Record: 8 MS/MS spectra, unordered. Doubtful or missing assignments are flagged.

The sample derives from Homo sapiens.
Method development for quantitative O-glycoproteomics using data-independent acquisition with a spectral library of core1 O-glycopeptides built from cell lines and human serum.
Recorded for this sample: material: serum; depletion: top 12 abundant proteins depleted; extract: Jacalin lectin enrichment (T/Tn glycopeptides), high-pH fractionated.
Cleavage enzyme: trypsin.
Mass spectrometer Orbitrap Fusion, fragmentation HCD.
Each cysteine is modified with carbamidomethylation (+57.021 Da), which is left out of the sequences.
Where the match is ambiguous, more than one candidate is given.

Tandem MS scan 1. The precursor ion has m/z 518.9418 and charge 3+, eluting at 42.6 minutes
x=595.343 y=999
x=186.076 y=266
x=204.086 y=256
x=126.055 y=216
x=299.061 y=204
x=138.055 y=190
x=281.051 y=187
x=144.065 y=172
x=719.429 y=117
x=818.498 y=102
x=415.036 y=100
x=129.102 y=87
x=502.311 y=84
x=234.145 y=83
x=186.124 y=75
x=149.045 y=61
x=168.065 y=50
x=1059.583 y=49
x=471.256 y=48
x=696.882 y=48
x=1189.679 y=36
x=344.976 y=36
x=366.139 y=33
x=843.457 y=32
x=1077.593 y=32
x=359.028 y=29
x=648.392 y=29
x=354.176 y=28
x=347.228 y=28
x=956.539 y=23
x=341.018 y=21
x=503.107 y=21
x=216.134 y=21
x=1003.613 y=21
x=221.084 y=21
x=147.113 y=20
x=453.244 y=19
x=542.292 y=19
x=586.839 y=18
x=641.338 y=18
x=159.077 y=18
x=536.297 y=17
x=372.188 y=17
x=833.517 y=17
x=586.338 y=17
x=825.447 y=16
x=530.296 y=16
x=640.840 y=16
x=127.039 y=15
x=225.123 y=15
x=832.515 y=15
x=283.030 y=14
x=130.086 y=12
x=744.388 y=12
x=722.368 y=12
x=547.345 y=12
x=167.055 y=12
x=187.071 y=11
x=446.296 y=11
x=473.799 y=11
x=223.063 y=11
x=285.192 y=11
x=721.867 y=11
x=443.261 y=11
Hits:
- GEGKVATTVISK, carrying O-linked sugar of composition HexNAc1Hex1 (+365.132 Da) at an undetermined site - 0.90
Observed mass: 1553.804 Da
Identified fragments: 147.113 (y1 +K), 234.145 (y2 +S), 347.228 (y3 +I), 446.296 (y4 +V), 547.345 (y5 +T), 648.392 (y6 +T), 719.429 (y7 +A), 818.498 (y8 +V), 473.799 (y9^2+ +K), 1003.613 (y10 +G), 502.311 (y10^2+), 187.071 (b2 +GE), 372.188 (b4 +GK), 471.256 (b5 +V), 542.292 (b6 +A), 744.388 (b8 +TT), 843.457 (b9 +V), 956.539 (b10 +I), 129.102 (y1-H2O), 130.086 (y1-NH3), 216.134 (y2-H2O), 354.176 (b4-H2O), 453.244 (b5-H2O), 825.447 (b9-H2O), 159.077 (a2), 443.261 (a5), 138.055 (ox HexNAc fragment), 144.065 (ox HexNAc fragment), 168.065 (ox HexNAc-2H2O), 186.076 (ox HexNAc-H2O), 204.086 (ox HexNAc), 366.139 (ox HexHexNAc), 595.343 (Y0^2+), 696.882 (Y1^2+), 1189.679 (Y0), 186.124 (int(GK)), 285.192 (int(GKV))

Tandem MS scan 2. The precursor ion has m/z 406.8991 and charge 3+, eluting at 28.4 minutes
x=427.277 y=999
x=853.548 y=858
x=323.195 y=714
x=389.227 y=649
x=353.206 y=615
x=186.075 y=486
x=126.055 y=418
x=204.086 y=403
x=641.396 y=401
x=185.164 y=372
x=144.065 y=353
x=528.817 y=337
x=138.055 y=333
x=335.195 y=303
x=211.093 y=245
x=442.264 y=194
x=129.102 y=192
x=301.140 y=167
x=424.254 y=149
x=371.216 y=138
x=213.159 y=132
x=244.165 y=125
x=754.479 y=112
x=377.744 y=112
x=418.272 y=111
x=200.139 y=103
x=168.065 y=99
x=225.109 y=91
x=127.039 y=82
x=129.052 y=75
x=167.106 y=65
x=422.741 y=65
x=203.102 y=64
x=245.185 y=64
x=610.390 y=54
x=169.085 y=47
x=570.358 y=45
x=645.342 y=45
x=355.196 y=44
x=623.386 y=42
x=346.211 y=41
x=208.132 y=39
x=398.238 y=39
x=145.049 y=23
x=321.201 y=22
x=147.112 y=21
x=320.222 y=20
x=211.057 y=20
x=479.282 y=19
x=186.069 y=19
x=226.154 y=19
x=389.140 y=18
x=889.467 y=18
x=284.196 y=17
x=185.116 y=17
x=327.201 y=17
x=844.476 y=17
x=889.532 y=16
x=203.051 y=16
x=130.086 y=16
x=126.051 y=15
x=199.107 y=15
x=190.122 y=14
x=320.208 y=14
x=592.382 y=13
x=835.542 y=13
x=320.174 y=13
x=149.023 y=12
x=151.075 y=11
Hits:
- VLAKPT(+365.13)PK - 0.90
Formula: C54H95N11O20; Calculated monoisotopic mass: 1217.6755 Da; Mass error: -0.0 ppm; Matched intensity: 58%; Observed mass: 1217.675 Da; Order taken from the database: P5-T6
Identified fragments: 147.112 (y1 +K), 244.165 (y2 +P), 442.264 (y4 +PT), 570.358 (y5 +K), 641.396 (y6 +A), 321.201 (y6^2+), 754.479 (y7 +L), 377.744 (y7^2+), 213.159 (b2 +VL), 284.196 (b3 +A), 610.390 (b6 +KPT), 129.102 (y1-H2O), 130.086 (y1-NH3), 226.154 (y2-H2O), 327.201 (y3-H2O), 424.254 (y4-H2O), 623.386 (y6-H2O), 592.382 (b6-H2O), 185.164 (a2), 138.055 (ox HexNAc fragment), 144.065 (ox HexNAc fragment), 168.065 (ox HexNAc-2H2O), 186.075 (ox HexNAc-H2O), 204.086 (ox HexNAc), 427.277 (Y0^2+), 528.817 (Y1^2+), 853.548 (Y0), 199.107 (int(PT)), 200.139 (int(AK)), 398.238 (int(AKPT))

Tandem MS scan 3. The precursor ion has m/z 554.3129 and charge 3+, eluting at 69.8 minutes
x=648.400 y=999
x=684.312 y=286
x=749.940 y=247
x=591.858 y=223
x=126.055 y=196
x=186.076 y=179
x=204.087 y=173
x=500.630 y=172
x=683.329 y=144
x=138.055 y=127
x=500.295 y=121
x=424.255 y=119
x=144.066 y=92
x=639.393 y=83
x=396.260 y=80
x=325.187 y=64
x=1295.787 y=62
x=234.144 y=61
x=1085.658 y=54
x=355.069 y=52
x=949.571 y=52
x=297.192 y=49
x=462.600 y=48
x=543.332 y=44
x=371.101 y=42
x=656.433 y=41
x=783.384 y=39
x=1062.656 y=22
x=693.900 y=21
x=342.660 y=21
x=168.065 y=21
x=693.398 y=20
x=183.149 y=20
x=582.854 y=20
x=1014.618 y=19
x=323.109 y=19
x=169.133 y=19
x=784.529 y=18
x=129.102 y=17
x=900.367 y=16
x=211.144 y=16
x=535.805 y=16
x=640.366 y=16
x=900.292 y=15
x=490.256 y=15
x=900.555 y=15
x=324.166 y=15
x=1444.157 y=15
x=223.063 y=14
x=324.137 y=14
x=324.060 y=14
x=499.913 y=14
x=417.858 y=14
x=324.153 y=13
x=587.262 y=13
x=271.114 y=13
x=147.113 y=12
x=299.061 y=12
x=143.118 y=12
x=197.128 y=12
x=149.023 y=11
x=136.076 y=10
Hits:
- LPATEKPVLLSK with O-linked sugar of composition HexNAc1Hex1 (+365.132 Da) (unlocalised) - 0.90
Observed mass: 1659.917 Da
Identified fragments: 147.113 (y1 +K), 234.144 (y2 +S), 656.433 (y6), 784.529 (y7 +K), 1014.618 (y9 +TE), 1085.658 (y10 +A), 543.332 (y10^2+), 591.858 (y11^2+ +P), 211.144 (b2 +LP), 640.366 (b6), 949.571 (b9 +PVL), 1062.656 (b10 +L), 129.102 (y1-H2O), 582.854 (y11-H2O^2+), 183.149 (a2), 138.055 (ox HexNAc fragment), 144.066 (ox HexNAc fragment), 168.065 (ox HexNAc-2H2O), 186.076 (ox HexNAc-H2O), 204.087 (ox HexNAc), 500.295 (Y1^3+), 648.400 (Y0^2+), 749.940 (Y1^2+), 1295.787 (Y0), 169.133 (int(PV-CO)), 197.128 (int(PV)), 500.630 (Y1^3+ isotope)

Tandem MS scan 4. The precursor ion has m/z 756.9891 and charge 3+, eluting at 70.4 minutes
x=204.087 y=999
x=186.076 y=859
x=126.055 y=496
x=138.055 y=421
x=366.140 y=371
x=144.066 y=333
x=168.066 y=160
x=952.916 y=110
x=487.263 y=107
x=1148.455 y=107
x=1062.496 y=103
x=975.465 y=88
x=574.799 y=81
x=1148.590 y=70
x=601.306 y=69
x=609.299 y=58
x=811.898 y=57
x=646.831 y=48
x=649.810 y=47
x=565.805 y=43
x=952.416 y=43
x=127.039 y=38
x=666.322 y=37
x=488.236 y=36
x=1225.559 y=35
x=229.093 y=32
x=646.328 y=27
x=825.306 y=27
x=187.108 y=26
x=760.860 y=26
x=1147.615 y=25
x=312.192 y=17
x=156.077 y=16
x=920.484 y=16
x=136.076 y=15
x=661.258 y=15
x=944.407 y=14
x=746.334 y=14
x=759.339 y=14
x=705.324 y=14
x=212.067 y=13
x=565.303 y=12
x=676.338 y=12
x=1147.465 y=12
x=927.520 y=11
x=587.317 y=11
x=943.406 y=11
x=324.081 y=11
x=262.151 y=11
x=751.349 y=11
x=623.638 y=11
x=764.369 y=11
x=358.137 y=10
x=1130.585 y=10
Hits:
- NNEGTYYSPNYNPQSR with O-linked sugar of composition HexNAc1Hex1 (+365.132 Da) (unlocalised) - 0.90
Observed mass: 2267.945 Da
Identified fragments: 262.151 (y2 +SR), 487.263 (y4 +PQ), 601.306 (y5 +N), 764.369 (y6 +Y), 975.465 (y8 +PN), 488.236 (y8^2+), 1062.496 (y9 +S), 1225.559 (y10 +Y), 229.093 (b2 +NN), 358.137 (b3 +E), 212.067 (b2-NH3), 661.258 (b6-H2O), 825.306 (b7-NH3), 138.055 (ox HexNAc fragment), 144.066 (ox HexNAc fragment), 168.066 (ox HexNAc-2H2O), 186.076 (ox HexNAc-H2O), 204.087 (ox HexNAc), 366.140 (ox HexHexNAc), 952.416 (Y0^2+), 136.076 (imm. Y)

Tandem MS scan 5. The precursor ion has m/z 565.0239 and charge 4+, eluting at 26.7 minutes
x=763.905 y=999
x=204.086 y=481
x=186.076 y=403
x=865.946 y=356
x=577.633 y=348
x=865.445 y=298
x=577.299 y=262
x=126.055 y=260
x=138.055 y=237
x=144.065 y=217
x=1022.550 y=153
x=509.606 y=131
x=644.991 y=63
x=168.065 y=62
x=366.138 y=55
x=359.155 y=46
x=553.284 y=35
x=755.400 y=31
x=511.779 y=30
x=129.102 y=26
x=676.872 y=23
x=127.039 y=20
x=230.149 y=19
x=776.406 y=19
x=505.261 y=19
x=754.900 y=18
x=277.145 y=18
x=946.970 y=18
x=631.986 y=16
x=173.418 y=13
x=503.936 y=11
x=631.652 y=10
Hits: none found
Observed mass: 2256.066 Da

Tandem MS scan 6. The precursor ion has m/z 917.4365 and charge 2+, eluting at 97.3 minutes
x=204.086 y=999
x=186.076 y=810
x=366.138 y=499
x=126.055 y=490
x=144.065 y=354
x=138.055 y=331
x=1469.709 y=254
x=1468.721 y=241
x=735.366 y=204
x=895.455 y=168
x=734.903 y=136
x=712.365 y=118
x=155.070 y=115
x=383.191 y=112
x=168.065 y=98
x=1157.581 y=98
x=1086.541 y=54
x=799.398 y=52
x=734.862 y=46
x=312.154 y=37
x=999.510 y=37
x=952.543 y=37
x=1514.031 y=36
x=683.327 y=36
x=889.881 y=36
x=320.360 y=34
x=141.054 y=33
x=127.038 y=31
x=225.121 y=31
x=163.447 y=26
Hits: unidentified
Observed mass: 1832.858 Da

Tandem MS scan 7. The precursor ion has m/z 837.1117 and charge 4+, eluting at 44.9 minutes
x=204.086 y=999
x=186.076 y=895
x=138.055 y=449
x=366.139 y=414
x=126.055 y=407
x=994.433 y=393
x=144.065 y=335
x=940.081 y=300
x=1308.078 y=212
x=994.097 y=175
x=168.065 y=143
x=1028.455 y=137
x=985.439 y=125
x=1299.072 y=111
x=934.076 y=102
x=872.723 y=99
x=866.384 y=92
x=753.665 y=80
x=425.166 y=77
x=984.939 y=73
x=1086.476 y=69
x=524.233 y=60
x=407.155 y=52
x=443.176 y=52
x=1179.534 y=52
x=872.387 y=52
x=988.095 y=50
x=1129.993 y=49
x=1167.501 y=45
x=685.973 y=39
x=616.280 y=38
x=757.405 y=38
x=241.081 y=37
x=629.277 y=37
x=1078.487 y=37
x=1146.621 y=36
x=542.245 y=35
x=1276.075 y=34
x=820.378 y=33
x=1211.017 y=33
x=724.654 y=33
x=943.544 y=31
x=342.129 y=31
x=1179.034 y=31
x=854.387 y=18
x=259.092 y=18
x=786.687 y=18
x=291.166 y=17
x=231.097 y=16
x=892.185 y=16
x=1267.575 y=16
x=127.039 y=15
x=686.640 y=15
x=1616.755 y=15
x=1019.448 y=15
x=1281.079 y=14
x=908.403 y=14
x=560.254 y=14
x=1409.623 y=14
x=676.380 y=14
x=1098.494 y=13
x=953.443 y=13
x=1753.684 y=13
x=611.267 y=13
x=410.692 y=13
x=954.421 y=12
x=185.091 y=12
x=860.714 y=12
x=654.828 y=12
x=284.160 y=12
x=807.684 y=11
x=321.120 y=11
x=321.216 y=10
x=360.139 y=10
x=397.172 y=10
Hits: none found
Observed mass: 3344.418 Da

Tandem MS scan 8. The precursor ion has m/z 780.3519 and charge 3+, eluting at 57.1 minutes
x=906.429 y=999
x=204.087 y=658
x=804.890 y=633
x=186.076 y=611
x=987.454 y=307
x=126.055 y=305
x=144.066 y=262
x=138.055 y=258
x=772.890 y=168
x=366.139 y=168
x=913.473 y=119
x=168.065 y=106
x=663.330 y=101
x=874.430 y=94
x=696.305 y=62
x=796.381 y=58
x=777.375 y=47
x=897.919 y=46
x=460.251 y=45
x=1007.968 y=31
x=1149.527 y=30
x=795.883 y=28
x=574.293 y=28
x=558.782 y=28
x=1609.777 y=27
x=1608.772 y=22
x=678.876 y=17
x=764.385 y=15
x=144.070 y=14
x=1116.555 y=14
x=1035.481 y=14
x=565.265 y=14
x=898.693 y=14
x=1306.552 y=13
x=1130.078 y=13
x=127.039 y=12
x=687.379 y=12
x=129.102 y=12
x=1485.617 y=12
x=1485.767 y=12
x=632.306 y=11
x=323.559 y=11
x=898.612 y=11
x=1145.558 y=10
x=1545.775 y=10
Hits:
- KM(+15.99)TSTMPELNPTSR, carrying O-linked sugar of composition HexNAc2Hex2 (+730.264 Da) at an undetermined site - 0.90
Observed mass: 2338.034 Da
Identified fragments: 460.251 (y4), 574.293 (y5 +N), 687.379 (y6 +L), 913.473 (y8 +PE), 1145.558 (y10 +TM), 565.265 (b5), 696.305 (b6 +M), 1035.481 (b9 +PEL), 1149.527 (b10 +N), 632.306 (b6-CH4SO), 138.055 (ox HexNAc fragment), 144.066 (ox HexNAc fragment), 168.065 (ox HexNAc-2H2O), 186.076 (ox HexNAc-H2O), 204.087 (ox HexNAc), 366.139 (ox HexHexNAc), 804.890 (Y0^2+), 906.429 (Y1^2+), 1608.772 (Y0), 1609.777 (Y0 isotope)